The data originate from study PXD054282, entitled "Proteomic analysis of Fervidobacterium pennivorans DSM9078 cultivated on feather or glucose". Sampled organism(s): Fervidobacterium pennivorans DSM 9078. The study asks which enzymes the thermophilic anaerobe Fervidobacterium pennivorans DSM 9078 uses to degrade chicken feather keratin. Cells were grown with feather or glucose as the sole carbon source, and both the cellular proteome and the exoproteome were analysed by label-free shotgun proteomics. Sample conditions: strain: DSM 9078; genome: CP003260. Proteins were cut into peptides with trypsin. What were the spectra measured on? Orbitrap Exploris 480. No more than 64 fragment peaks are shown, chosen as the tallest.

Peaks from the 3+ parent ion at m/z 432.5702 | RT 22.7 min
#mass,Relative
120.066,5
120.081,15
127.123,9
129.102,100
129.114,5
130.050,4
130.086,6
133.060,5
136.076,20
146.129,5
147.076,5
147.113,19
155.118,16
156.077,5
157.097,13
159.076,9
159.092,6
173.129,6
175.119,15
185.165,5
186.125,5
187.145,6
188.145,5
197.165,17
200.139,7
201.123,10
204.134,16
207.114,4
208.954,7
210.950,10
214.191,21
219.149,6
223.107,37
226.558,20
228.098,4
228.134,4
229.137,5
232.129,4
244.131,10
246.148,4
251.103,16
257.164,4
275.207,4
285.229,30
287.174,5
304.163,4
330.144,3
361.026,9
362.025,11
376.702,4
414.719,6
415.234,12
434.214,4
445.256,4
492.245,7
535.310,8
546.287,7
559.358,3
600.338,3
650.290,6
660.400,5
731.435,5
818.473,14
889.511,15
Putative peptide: GVSYASATNAVKK (0.99)
Modified residues: none
Chemical formula: C56H94N16O19
Error: +0.5 ppm
From protein: Mn-dependent transcriptional regulator (Ferpe_0383, H9UAI0)
Protein positions: 47-59
Organism: Fervidobacterium pennivorans
Observed mass: 1294.689 Da
Residues whose order the peaks leave open: G1-V2, N9-V11
Ions assigned: y1 +K 147.11, y2 +K 275.21, y5 +NAV 559.36, y6 +T 660.40, y7 +A 731.44, y8 +S 818.47, y9 +A 889.51, y9 2+ 445.26, b2 +GV 157.10, b3 +S 244.13, y1-NH3 130.09, a2 129.10, imm(Y) 136.08